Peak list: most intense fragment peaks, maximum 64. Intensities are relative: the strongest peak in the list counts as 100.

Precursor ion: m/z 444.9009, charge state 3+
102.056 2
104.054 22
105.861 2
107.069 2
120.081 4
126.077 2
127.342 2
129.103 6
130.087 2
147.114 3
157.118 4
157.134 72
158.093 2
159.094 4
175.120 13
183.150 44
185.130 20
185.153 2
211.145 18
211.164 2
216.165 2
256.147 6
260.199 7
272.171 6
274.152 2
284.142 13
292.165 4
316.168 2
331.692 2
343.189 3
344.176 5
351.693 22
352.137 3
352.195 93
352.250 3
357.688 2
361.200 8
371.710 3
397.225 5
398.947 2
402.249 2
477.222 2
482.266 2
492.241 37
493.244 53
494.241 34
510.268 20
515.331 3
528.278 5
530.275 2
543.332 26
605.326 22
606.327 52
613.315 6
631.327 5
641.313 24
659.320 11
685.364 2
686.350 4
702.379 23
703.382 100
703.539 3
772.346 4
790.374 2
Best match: ELREMMPWLK
Est. probability: 98%
Next best: none close
Chemical formula: C60H97N15O15S2; Bond coverage: 5 of 9; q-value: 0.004; Protein: Ketol-acid reductoisomerase (NADP(+)) (ilvC, A0A8S0XBV1); Position in protein: 320-329; Taxon: Acididesulfobacillus acetoxydans; Precursor neutral mass: 1331.681 Da
Interpreted peaks: 147.114 is y1; 260.199 is y2; 543.332 is y4; 272.171 is y4^2+; 528.278 is b4; 659.320 is b5; 790.374 is b6; 129.103 is y1-H2O; 130.087 is y1-NH3; 510.268 is b4-H2O; 641.313 is b5-H2O; 772.346 is b6-H2O; 102.056 is a1; 631.327 is a5; 104.054 is imm M; 159.094 is imm W

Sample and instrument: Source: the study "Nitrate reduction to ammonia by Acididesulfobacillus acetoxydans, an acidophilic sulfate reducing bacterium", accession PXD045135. The biological material was derived from Acididesulfobacillus acetoxydans. Recorded for this sample: strain: DSM 29876; material: cells; medium: anoxic basal medium with glycerol and yeast extract; time: mid-exponential phase; treatment: sulfate as electron acceptor (20 mM sulfate). Proteins were cut into peptides with trypsin. Acquisition: HCD on Orbitrap Exploris 480.